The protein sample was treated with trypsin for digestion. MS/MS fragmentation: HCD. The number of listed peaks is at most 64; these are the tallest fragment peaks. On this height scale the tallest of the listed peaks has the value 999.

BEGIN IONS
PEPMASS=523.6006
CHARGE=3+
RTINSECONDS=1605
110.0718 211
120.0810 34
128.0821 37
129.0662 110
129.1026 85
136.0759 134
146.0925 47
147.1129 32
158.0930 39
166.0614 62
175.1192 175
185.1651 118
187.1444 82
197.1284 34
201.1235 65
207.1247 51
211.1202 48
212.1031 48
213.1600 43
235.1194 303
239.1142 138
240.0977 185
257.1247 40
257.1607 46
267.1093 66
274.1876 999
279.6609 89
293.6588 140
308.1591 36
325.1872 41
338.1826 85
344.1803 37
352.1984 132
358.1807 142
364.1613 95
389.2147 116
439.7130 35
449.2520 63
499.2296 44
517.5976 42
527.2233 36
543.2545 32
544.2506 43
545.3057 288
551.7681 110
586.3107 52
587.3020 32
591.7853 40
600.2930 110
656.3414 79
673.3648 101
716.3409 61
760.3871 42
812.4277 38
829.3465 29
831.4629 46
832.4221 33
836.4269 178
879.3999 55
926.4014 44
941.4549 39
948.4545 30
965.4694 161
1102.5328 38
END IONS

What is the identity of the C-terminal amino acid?
That is arginine (R).

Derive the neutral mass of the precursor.
1567.780 Da, the result of (m/z minus 1.00728) times 3.

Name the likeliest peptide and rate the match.
1. QQIPHEYQGVDVR | 0.99

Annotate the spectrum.
H immonium (110.0718) | Y immonium (136.0759) | y1-17 (158.0930) | y1 (175.1192) | internal PH-28 (207.1247) | internal PH (235.1194) | b2-18 (239.1142) | b2-17 (240.0977) | b2 (257.1247) | y2-17 (257.1607) | internal HE (267.1093) | y2 (274.1876) | b5-18^2 (293.6588) | b3-18 (352.1984) | b6-18^2 (358.1807) | internal PHE (364.1613) | y3 (389.2147) | b7-18^2 (439.7130) | b4-18 (449.2520) | p-18^3 (517.5976) | internal PHEY (527.2233) | y9-17^2 (543.2545) | y5 (545.3057) | y9^2 (551.7681) | b5-18 (586.3107) | y10-17^2 (591.7853) | y10^2 (600.2930) | y6-17 (656.3414) | y6 (673.3648) | b6-17 (716.3409) | y7 (836.4269) | b7-17 (879.3999) | y8 (965.4694) | y9 (1102.5328)